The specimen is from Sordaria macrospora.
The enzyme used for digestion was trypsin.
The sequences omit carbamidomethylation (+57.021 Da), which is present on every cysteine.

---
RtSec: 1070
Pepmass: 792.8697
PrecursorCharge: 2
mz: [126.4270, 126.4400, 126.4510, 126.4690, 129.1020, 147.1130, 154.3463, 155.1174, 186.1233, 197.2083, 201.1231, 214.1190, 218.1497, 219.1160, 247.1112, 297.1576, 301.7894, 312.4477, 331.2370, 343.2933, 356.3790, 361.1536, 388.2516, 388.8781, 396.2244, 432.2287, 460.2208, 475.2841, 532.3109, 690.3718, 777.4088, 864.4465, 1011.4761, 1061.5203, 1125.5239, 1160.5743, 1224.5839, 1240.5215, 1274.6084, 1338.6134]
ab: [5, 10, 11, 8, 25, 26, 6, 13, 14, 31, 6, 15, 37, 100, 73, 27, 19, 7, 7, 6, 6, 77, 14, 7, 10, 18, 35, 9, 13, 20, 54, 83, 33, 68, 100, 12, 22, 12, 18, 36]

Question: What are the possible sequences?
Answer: {"M(ox)VNVNM(ox)SSGTGSGIAK": 0.99}

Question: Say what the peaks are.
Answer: 129.1020 (y1-H2O); 147.1130 (y1); 186.1233 (internal-VN-CO); 201.1231 (y2-NH3); 214.1190 (internal-VN); 218.1497 (y2); 219.1160 (a2); 247.1112 (b2); 297.1576 (b3-CH4SO); 331.2370 (y3); 361.1536 (b3); 388.2516 (y4); 396.2244 (b4-CH4SO); 432.2287 (a4); 460.2208 (b4); 475.2841 (y5); 532.3109 (y6); 690.3718 (y8); 777.4088 (y9); 864.4465 (y10); 1011.4761 (y11); 1061.5203 (y12-CH4SO); 1125.5239 (y12); 1224.5839 (y13); 1338.6134 (y14)

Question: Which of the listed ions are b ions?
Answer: b2, b3 and b4.

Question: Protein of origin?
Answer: F-actin-capping protein subunit alpha (SMACR_06334, A0A8S8ZZZ7), residues 198 to 213.